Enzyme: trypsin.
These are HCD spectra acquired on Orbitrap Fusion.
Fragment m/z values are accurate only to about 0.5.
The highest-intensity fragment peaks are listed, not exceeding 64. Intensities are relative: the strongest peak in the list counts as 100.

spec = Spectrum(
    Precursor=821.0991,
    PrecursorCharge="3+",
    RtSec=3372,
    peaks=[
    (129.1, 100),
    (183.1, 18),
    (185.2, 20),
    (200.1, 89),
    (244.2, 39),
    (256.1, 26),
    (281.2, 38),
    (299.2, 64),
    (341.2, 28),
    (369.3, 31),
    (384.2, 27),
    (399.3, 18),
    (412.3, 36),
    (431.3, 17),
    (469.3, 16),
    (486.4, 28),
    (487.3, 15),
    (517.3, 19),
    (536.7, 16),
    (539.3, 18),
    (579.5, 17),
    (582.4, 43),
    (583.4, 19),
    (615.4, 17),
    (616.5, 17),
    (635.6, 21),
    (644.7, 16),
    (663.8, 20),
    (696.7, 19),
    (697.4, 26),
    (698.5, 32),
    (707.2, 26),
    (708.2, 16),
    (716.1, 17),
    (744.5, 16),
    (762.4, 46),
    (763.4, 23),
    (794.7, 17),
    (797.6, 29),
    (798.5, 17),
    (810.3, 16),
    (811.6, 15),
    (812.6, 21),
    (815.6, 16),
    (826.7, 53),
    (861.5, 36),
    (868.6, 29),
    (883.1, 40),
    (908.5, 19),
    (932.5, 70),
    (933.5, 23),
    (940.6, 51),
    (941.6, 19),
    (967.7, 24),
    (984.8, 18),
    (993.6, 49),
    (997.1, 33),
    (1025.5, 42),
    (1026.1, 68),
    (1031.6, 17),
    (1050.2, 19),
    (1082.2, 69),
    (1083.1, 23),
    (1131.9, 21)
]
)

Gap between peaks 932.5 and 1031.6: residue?
gap=99.1; residue=valine (V); residue mass=99.1

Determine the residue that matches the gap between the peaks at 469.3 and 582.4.
Delta = 113.1; match: leucine or isoleucine (L/I) (residue mass 113.1).

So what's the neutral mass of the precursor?
2460.275 Da, obtained as 3 × (m/z − 1.00728).

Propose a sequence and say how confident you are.
AKVIGIDLGTTNSC(+57.02)VAVM(+15.99)EGGKPK (confident)

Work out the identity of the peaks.
mz,ion
244.2,y_2+
486.4,y_5+
615.4,y_6+
762.4,y_7+
861.5,y_8+
431.3,y_8++
932.5,y_9+
1031.6,y_10+
696.7,y_13++
826.7,y_16++
883.1,y_17++
940.6,y_18++
997.1,y_19++
1025.5,y_20++
1082.2,y_21++
1131.9,y_22++
200.1,b_2+
299.2,b_3+
412.3,b_4+
469.3,b_5+
582.4,b_6+
697.4,b_7+
716.1,b_14++
129.1,y_1-H2O+
183.1,b_2-NH3+
281.2,b_3-H2O+
797.6,y_23+++ or y_15++
583.4,b_6+ isotope
763.4,y_7+ isotope
933.5,y_9+ isotope

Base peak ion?
Peak at m/z 129.1, assigned y_1-H2O+: the last residue (K), charge 1+ after loss of water.

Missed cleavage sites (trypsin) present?
Missed cleavage count: 1; located after K2.

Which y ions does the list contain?
y2, y5, y6, y7, y8, y9, y10, y13, y16, y17, y18, y19, y20, y21 and y22.